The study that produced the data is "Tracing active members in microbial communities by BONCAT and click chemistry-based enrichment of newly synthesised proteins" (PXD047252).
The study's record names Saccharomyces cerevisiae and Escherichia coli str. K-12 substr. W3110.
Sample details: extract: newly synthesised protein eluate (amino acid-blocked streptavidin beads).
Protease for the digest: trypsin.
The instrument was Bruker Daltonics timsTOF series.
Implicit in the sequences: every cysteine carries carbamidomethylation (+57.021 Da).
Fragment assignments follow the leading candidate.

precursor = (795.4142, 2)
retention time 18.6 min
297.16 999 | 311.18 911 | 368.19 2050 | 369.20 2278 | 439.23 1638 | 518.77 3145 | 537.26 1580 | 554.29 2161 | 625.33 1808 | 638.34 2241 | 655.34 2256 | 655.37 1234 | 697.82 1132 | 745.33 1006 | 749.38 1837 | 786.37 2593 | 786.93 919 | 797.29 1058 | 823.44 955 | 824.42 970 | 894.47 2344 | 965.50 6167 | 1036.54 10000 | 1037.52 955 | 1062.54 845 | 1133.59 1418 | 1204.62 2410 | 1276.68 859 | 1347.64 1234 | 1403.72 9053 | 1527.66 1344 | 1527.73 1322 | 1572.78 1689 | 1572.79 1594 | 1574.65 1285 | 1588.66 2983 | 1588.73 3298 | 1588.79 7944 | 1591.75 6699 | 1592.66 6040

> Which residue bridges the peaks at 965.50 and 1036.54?
The separation is 71.04, consistent with alanine (A) at residue mass 71.04.

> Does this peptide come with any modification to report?
No, there is none to report.

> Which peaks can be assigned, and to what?
y6+ at 554.29 | y7+ +A at 625.33 | b7+ at 655.34 | b9+ +PA at 823.44 | b10+ +A at 894.47 | b11+ +A at 965.50 | b12+ +A at 1036.54 | b12++ at 518.77 | b13+ +P at 1133.59 | b14+ +A at 1204.62 | b15++ +A at 638.34 | b16+ +Q at 1403.72 | y3-H2O+ at 297.16 | y4-H2O+ at 368.19 | y6-NH3+ at 537.26 | b10-NH3++ at 439.23

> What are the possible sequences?
APAKESAPAAAAPAAQPA
Confidence: 99%

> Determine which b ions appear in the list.
b7, b9, b10, b11, b12, b13, b14, b15 and b16.